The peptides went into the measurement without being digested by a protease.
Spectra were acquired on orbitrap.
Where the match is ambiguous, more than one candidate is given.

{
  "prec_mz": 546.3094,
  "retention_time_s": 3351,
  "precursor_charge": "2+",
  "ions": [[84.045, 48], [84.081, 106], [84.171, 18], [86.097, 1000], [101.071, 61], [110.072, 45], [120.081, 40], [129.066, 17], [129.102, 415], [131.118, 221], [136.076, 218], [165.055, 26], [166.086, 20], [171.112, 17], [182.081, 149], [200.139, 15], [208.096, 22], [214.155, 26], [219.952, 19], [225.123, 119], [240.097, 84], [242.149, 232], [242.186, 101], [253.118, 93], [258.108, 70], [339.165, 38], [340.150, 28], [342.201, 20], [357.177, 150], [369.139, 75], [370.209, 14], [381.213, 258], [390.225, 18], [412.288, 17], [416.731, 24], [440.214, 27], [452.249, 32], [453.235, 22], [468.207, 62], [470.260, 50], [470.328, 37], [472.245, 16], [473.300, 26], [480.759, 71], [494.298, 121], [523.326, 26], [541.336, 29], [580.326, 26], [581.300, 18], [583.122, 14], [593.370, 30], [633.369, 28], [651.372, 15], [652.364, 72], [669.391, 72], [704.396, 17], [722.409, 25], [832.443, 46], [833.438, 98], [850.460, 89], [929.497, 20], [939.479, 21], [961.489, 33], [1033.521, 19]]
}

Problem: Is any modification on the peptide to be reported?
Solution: No, none.

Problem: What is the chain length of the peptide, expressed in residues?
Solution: Number of residues: 9.

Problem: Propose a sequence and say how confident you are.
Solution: IQQEVIKAY (high, 99%)

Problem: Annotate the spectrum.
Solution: 84.045: immonium E-H2O, 84.081: immonium K-NH3, 86.097: immonium L/I, 101.071: immonium Q, 136.076: immonium Y, 182.081: y1, 200.139: internal-KA, 214.155: a2, 225.123: b2-NH3, 240.097: internal-QE-H2O, 242.149: b2, 242.186: internal-IK, 253.118: y2, 258.108: internal-QE, 339.165: internal-QEV-H2O, 342.201: internal-EVI, 357.177: internal-QEV, 370.209: b3, 381.213: y3, 416.731: y7-H2O(2+), 470.260: internal-QEVI, 480.759: y8-H2O(2+), 494.298: y4, 593.370: y5, 704.396: y6-H2O, 722.409: y6, 833.438: y7-NH3, 850.460: y7